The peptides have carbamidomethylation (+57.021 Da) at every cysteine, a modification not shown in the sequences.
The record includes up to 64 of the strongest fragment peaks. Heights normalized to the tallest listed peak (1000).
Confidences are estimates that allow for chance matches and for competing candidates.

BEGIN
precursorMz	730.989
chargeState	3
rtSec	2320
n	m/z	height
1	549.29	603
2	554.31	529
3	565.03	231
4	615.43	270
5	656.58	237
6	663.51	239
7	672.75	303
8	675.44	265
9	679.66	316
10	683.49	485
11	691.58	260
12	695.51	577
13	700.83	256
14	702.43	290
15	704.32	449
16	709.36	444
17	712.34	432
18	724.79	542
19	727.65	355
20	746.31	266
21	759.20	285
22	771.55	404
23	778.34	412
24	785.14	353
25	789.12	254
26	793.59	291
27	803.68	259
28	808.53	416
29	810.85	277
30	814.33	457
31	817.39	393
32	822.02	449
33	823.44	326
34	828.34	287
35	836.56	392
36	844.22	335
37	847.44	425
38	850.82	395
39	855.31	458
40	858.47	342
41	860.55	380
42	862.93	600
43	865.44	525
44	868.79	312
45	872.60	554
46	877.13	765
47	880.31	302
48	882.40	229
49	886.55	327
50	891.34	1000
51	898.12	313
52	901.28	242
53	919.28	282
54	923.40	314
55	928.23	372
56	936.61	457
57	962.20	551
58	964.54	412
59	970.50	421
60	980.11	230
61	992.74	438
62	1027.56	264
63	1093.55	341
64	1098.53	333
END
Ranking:
#1 VREDYDSVEQDGDEPGPQR | near certain
Calculated monoisotopic mass: 2189.9461 Da | Intensity explained: 17% | Bonds covered: 9 of 18 | Taxon: Pogona vitticeps | Neutral mass: 2189.945 Da
Peak labels:
  554.31 y(5)
  865.44 b(7)
  683.49 y(6)
  855.31 y(8)
  970.50 y(9)
  778.34 b(6)
  964.54 b(8)
  1093.55 b(9)
  1098.53 y(10)
  663.51 b(5)

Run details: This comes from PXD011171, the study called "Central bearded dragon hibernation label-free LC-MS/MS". Sampled organism(s): Pogona vitticeps. Protease: trypsin. MS used: Orbitrap Fusion Lumos. Low-resolution MS/MS; allow 0.5 m/z on fragment masses.